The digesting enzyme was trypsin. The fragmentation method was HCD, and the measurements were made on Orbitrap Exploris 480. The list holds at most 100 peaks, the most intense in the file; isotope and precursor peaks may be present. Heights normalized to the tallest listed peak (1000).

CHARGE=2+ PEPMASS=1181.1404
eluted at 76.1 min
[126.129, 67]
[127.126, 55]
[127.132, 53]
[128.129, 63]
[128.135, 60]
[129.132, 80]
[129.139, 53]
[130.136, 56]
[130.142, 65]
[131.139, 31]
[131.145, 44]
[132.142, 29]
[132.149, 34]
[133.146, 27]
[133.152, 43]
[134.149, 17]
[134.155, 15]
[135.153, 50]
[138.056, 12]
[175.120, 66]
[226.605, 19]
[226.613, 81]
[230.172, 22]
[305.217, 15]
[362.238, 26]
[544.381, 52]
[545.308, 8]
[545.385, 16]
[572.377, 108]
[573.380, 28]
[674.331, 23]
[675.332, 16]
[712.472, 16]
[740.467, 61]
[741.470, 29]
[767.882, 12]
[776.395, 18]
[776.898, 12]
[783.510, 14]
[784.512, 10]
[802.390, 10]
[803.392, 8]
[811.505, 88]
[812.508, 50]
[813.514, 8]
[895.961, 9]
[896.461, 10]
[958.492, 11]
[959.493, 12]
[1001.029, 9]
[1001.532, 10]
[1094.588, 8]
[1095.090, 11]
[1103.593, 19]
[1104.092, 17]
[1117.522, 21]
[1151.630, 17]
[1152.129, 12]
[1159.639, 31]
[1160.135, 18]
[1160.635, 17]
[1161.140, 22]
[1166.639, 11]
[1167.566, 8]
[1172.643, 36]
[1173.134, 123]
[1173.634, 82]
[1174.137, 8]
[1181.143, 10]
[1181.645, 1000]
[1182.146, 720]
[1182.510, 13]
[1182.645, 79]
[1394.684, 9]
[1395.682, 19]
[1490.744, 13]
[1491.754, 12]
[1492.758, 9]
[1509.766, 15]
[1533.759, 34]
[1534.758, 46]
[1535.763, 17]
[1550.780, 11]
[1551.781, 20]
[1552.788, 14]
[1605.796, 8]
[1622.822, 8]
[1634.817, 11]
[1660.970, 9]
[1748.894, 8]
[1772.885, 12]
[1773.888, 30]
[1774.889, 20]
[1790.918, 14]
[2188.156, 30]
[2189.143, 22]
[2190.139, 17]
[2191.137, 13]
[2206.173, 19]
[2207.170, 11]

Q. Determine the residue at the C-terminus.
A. Arginine, symbol R.

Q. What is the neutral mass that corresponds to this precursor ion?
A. That works out to 2360.266 Da: (m/z − 1.00728) × 2.

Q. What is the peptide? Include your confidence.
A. {"[TMTpro]-GPLPAAPPTAPERQPSWER": 0.99}

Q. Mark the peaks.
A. 572.377 b3, 811.505 b6, 129.132 reporter, 126.129 reporter, 175.120 y1, 130.142 reporter, 128.129 reporter, 740.467 b5, 128.135 reporter, 130.136 reporter, 127.126 reporter, 127.132 reporter, 129.139 reporter, 544.381 a3, 812.508 b6 iso1, 135.153 reporter, 1534.758 y13-17 iso1, 131.145 reporter, 133.152 reporter, 1533.759 y13-17, 132.149 reporter, 131.139 reporter, 132.142 reporter, 741.470 b5 iso1, 573.380 b3 iso1, 133.146 reporter, 362.238 b1, 674.331 y5, 1551.781 y13 iso1, 1535.763 y13-17 iso2, 134.149 reporter, 545.385 a3 iso1, 712.472 a5, 675.332 y5 iso1, 134.155 reporter, 305.217 tag ion, 1552.788 y13 iso2, 783.510 a6, 959.493 y7 iso1, 1772.885 y16-17, 958.492 y7, 1550.780 y13, 802.390 y6, 1181.143 precursor^2+, 784.512 a6 iso1, 1167.566 y9-17, 813.514 b6 iso2, 803.392 y6 iso1

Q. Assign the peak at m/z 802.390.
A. m/z: 802.390 | Ion: y6 | Description: the last 6 residues (QPSWER), charge 1+